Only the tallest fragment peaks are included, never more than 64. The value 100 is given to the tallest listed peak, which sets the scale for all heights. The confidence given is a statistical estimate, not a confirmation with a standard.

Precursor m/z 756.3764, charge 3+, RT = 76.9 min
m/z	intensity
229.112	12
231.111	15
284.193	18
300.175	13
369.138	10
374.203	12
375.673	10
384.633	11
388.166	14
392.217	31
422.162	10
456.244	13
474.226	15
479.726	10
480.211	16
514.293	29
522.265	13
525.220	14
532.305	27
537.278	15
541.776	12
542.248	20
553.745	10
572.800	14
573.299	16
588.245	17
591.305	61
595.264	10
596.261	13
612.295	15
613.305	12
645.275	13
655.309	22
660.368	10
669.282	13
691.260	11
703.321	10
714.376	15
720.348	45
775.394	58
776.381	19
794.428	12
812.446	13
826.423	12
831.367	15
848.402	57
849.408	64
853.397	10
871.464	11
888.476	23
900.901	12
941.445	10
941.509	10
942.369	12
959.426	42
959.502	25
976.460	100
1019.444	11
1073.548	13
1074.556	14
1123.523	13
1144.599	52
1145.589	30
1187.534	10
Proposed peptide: FTALVQDLANAFQQEAQTSGK
Est. probability: 0.99
Formula: C99H155N27O34 | Error: -6.9 ppm | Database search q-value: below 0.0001 | Observed mass: 2266.107 Da
Peak assignments: 231.11 is b2-H2O, 284.19 is internal ALV, 374.20 is y4-H2O, 392.22 is y4, 456.24 is internal LVQD, 479.73 is y9-H2O(2+), 514.29 is b5-H2O, 532.31 is b5, 553.75 is y10-NH3(2+), 573.30 is y6-H2O, 591.31 is y6, 660.37 is b6, 703.32 is y7-NH3, 720.35 is y7, 775.39 is b7, 831.37 is y8-NH3, 848.40 is y8, 871.46 is b8-NH3, 888.48 is b8, 941.51 is b9-H2O, 959.43 is y9-NH3, 959.50 is b9, 976.46 is y9, 1073.55 is b10, 1074.56 is b10 iso1, 1123.52 is y10, 1144.60 is b11

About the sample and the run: The sample: organism: Macaca fascicularis; material: sperm. Digestion of the proteins employed trypsin. Recorded on timsTOF Pro.